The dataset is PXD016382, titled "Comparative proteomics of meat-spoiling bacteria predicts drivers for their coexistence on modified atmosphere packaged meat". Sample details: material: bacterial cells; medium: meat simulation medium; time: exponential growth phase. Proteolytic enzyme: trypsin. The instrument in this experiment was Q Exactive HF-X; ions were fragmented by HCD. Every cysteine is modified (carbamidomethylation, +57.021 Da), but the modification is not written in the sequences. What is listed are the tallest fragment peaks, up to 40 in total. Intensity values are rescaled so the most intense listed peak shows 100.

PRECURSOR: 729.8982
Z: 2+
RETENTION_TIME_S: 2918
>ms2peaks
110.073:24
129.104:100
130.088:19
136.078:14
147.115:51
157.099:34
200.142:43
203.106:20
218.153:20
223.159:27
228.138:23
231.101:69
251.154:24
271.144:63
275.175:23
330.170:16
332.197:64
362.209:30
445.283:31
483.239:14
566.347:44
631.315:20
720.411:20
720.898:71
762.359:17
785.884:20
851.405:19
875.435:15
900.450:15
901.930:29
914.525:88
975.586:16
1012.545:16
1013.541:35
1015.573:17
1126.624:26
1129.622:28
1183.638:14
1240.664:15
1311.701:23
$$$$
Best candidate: TEVNTPLSRPITM (likely, 75%)
Peak identities: 914.53 y8; 1015.57 y9; 1129.62 y10; 231.10 b2; 330.17 b3; 203.11 a2